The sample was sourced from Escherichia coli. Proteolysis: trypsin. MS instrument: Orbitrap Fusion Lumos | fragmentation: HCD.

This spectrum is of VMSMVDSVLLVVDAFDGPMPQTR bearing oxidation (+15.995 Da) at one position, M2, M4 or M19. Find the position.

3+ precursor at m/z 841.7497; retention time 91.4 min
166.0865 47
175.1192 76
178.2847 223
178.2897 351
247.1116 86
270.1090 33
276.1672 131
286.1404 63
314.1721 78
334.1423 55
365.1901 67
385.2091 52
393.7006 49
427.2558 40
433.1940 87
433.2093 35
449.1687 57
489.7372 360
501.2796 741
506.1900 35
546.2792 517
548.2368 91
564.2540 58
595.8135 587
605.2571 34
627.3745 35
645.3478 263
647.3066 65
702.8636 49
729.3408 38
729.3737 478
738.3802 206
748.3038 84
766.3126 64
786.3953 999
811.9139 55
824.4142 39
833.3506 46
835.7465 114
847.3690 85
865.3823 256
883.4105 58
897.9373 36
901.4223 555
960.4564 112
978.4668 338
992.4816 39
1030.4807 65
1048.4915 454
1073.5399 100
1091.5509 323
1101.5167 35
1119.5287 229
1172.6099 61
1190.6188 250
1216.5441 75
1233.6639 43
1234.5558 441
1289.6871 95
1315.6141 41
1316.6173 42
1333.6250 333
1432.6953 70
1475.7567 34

With the modification on M2 there is a fit to b2 at 247.1116 and b3 at 334.1423; with it on M4 there is not. The site that agrees with y6 at 729.3737, y7 at 786.3953 and y8 at 901.4223 is M2 and not M19. The modification lies on M2, hence VM[Oxidation]SMVDSVLLVVDAFDGPMPQTR.

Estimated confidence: 98%
Peak labels: y1 (175.12) | y2 (276.17) | y4 (501.28) | y6 (729.37) | y6^2+ (365.19) | y7 (786.40) | y7^2+ (393.70) | y8 (901.42) | y9 (1048.49) | y10 (1119.53) | y11 (1234.56) | y12 (1333.63) | y13 (1432.70) | b2 (247.11) | b3 (334.14) | b5 (564.25) | b7 (766.31) | b8 (865.38) | b9 (978.47) | b10 (1091.55) | b11 (1190.62) | b12 (1289.69) | b14 (1475.76) | y8-H2O (883.41) | y9-H2O (1030.48) | y10-H2O (1101.52) | y11-H2O (1216.54) | y12-H2O (1315.61) | b7-H2O (748.30) | b8-H2O (847.37) | b9-H2O (960.46) | b10-H2O (1073.54) | b11-H2O (1172.61) | precursor-H2O^3+ (835.75) | int DGP (270.11) | int VDA (286.14) | int VVD (314.17) | int VVDA (385.21) | int LVVD (427.26) | int VDAF (433.21) | int DAFD (449.17) | y12-H2O M+1 (1316.62)